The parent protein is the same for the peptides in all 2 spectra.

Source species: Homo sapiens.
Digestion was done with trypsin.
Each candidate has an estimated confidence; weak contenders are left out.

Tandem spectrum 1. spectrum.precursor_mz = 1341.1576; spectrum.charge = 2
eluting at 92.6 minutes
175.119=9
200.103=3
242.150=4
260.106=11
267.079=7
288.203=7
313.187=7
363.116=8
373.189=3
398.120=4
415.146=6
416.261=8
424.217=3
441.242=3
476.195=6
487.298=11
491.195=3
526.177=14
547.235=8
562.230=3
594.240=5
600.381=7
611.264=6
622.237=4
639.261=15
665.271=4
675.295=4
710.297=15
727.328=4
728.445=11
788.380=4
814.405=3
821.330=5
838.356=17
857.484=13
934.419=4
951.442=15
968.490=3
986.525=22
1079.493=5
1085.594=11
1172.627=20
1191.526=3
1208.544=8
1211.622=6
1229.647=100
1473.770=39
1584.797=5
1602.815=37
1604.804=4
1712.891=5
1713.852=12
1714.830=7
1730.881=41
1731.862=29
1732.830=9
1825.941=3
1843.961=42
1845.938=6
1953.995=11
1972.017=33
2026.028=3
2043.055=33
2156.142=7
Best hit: YCMQLAQIQEMIGSVEEQLAQLR
Probability correct: 99%
Assignments:
mz,ion
1229.647,y11
1843.961,y16
1730.881,y15
1473.770,y13
1602.815,y14
2043.055,y18
1972.017,y17
986.525,y8
1172.627,y10
838.356,b7
951.442,b8
710.297,b6
639.261,b5
526.177,b4
857.484,y7
1713.852,y15-NH3
1953.995,y17-H2O
728.445,y6
487.298,y4
1085.594,y9
260.106,int(MQ)
175.119,y1
363.116,int(CMQ)
1208.544,b10
416.261,y3
313.187,int(QLA)
600.381,y5
2156.142,y19
267.079,b2
288.203,y2
611.264,a5
1584.797,y14-H2O
821.330,b7-NH3
1079.493,b9
934.419,b8-NH3
242.150,int(QL)
398.120,b3
622.237,b5-NH3
373.189,int(MQL)
2026.028,y18-NH3
200.103,int(AQ)
1191.526,b10-NH3
441.242,int(QLAQ)
1825.941,y16-H2O

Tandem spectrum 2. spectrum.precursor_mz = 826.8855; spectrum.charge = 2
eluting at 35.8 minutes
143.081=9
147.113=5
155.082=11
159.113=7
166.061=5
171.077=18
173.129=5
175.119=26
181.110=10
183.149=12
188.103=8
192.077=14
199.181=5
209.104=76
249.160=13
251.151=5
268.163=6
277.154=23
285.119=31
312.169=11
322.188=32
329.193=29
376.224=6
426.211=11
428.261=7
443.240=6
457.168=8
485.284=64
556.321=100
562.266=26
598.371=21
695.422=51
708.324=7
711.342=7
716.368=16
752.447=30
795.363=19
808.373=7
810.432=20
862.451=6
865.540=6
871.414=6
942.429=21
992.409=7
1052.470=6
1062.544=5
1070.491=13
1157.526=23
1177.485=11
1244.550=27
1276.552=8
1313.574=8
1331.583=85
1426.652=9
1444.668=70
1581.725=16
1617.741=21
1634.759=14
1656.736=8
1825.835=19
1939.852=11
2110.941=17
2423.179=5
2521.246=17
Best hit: AHLSSSQFSSGSQSSR
Probability correct: 99%
Assignments:
mz,ion
1331.583,y13
209.104,b2
1444.668,y14
322.188,b3
1244.550,y12
175.119,y1
1157.526,y11
942.429,y9
795.363,y8
1581.725,y15
1070.491,y10
181.110,a2
1426.652,y14-H2O
1313.574,y13-H2O
708.324,y7
711.342,b7
1052.470,y10-H2O

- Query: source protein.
  Keratin, type I cytoskeletal 14 (KRT14, P02533).

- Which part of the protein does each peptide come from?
  YCMQLAQIQEMIGSVEEQLAQLR (366-388), AHLSSSQFSSGSQSSR (424-439).

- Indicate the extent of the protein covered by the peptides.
  The peptides include 39 of the 472 residues of the protein (8%).